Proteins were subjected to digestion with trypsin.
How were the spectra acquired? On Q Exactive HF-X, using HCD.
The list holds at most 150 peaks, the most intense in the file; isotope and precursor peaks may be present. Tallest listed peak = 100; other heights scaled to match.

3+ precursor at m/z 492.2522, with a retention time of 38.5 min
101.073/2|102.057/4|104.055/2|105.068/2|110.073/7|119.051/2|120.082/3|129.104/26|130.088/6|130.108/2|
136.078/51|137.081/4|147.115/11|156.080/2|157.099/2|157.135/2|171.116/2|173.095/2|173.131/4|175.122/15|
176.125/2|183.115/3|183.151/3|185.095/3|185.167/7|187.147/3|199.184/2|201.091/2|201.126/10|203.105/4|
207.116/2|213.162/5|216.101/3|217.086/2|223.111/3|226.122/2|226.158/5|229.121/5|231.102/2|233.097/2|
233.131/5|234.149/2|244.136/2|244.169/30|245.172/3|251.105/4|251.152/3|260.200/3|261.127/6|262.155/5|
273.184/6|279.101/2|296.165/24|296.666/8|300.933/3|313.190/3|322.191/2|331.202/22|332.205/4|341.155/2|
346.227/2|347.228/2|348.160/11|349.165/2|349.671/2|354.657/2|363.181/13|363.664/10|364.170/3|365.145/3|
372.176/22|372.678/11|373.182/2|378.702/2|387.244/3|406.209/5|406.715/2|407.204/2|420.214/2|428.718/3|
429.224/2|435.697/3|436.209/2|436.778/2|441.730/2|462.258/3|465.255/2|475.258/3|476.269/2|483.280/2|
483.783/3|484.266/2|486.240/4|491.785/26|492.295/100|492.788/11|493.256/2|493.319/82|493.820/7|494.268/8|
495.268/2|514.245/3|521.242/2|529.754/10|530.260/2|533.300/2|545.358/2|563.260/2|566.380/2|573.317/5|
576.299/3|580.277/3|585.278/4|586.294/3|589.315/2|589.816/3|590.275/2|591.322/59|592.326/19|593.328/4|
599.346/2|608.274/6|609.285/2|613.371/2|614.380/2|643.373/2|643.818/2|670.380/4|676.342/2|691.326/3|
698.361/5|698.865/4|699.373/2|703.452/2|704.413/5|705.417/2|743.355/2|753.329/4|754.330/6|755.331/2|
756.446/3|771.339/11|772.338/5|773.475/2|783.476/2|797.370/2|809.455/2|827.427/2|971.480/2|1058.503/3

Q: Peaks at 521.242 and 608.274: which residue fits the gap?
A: The interval measures 87.032 and matches serine (S), residue mass 87.032.

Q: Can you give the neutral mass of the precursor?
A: Computed: 1473.735 Da. Method: (m/z − 1.00728) × 3.

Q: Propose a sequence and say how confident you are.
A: YDKNSYLPYSPK
Estimated probability: 0.99

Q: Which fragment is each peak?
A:
y1-18 129.104
y1-17 130.088
y1-18 isotope 130.108
Imm-Y 136.078
Imm-Y isotope 137.081
y1 147.115
y3-18^2 157.099
internal SP 185.095
y2-18 226.158
y2 244.169
y2 isotope 245.172
a2 251.105
b4^2 261.127
b2 279.101
y5^2 296.165
y5^2 isotope 296.666
y3-18 313.190
y3 331.202
y3 isotope 332.205
internal PYS 348.160
internal PYS isotope 349.165
y4 494.268
y4 isotope 495.268
b4 521.242
a5 580.277
y10-18^2 589.816
y5 591.322
y5 isotope 592.326
y5 2nd isotope 593.328
b5 608.274
y6 704.413
y6 isotope 705.417
b6-18 753.329
b6 771.339
b6 isotope 772.338

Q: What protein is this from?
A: ATP-dependent Clp protease ATP-binding subunit (KII88_06655, A0AB35FZZ1, Leuconostoc gelidum), residues 75 to 86 (shared; other genes: 1).

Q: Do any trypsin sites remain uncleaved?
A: 1 (after K3).